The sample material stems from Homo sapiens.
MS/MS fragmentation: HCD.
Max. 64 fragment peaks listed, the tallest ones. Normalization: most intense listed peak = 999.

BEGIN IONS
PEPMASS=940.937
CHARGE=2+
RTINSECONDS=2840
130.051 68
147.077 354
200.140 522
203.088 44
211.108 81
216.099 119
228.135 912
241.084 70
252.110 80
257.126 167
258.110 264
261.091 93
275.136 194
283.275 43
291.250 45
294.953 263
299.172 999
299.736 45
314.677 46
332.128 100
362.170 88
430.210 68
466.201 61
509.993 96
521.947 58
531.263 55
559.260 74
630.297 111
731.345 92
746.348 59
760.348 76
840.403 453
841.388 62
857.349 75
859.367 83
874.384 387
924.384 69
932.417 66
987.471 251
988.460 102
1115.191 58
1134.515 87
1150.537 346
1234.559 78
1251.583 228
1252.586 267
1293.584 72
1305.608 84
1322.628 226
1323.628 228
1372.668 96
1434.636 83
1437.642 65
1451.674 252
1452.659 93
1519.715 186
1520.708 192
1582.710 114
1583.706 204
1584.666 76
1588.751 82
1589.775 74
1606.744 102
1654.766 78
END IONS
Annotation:
y1-NH3	130.05
y1	147.08
a2	200.14
int(AM)	203.09
b2-NH3	211.11
int(SQ)	216.10
b2	228.14
int(NH)	252.11
y2-H2O	257.13
y2-NH3	258.11
int(ME)	261.09
y2	275.14
b3	299.17
int(AME)	332.13
y3	362.17
b4	430.21
a5	531.26
b5	559.26
b6	630.30
b7	731.35
y6	760.35
y7-NH3	857.35
y7	874.38
p-NH3^2+	932.42
y8	987.47
y9	1150.54
y10-NH3	1234.56
y10	1251.58
y10 M+1	1252.59
y11-NH3	1305.61
y11	1322.63
y11 M+1	1323.63
y12-NH3	1434.64
y12	1451.67
b13	1519.72
b13 M+1	1520.71
y13	1582.71
y13 M+1	1583.71
b14-H2O	1588.75
b14	1606.74
Top candidate: NLAMEATYINHNFSQQ
Posterior probability: 99%
Runners-up: -
Chemical formula: C81H121N23O27S | Bond coverage: 12 of 15 | Neutral mass: 1879.859 Da | Residues whose order the peaks leave open: N1-L2, H11-F13